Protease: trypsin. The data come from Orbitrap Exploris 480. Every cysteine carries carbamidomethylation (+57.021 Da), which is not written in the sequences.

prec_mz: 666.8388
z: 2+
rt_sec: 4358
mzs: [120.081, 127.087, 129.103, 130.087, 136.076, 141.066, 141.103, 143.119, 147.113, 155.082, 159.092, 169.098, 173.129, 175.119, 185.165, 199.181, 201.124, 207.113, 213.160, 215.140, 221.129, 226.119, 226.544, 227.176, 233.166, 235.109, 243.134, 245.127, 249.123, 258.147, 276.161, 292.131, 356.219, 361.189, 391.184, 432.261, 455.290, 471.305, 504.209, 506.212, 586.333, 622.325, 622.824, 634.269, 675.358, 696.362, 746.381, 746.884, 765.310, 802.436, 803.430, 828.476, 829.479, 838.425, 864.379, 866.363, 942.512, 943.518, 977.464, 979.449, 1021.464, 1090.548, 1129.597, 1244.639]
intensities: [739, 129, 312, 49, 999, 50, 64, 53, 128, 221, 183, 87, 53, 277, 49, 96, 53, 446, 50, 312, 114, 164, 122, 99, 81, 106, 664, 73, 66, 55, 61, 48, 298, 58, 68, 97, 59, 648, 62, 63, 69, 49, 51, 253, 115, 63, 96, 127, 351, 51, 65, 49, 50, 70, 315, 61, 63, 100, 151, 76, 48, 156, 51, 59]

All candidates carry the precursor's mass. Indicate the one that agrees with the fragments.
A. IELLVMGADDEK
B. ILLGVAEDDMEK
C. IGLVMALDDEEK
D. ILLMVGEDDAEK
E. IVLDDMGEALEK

Selected: A, IELLVMGADDEK.

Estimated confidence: 99%
Fragment assignments: 243.134 = b2, 765.310 = y7, 864.379 = y8, 215.140 = a2, 129.103 = y1-H2O, 356.219 = b3, 634.269 = y6, 1090.548 = y10, 977.464 = y9, 147.113 = y1, 391.184 = y3, 506.212 = y4, 455.290 = int. ELLV, 258.147 = y2-H2O, 130.087 = y1-NH3